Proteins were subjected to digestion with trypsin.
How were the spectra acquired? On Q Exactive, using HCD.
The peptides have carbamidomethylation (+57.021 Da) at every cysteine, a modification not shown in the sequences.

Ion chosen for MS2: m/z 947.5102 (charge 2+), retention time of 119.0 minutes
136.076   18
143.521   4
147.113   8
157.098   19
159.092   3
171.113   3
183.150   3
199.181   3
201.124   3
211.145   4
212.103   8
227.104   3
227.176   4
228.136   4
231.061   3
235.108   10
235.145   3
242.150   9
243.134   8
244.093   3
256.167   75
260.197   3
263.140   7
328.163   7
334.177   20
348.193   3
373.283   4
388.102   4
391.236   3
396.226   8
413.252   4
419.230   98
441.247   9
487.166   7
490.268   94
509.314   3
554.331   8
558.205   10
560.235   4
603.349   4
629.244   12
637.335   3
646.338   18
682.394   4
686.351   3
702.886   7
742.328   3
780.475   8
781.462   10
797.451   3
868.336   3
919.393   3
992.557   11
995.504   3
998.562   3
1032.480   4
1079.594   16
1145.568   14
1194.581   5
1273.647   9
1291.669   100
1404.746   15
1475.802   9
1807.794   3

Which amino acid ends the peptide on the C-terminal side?
Lysine (K)

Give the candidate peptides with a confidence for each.
(+43.01)-IVYALPDSPDGNHVLLK
Reliability: 90%

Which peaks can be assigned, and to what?
immonium Y 136.08, y1 147.11, b1 157.10, internal-LP-CO 183.15, internal-LL-CO 199.18, internal-LP 211.15, internal-LL 227.18, internal-YA 235.11, internal-VY-CO 235.15, b2 256.17, y2 260.20, internal-VY 263.14, internal-VYA 334.18, internal-YAL 348.19, y3 373.28, a3 391.24, b3 419.23, b4 490.27, b5 603.35, y12-H2O(2+) 637.34, y12(2+) 646.34, b6-H2O 682.39, y13(2+) 702.89, y7 780.48, y9 992.56, y10 1079.59, y12-H2O 1273.65, y12 1291.67, y13 1404.75, y14 1475.80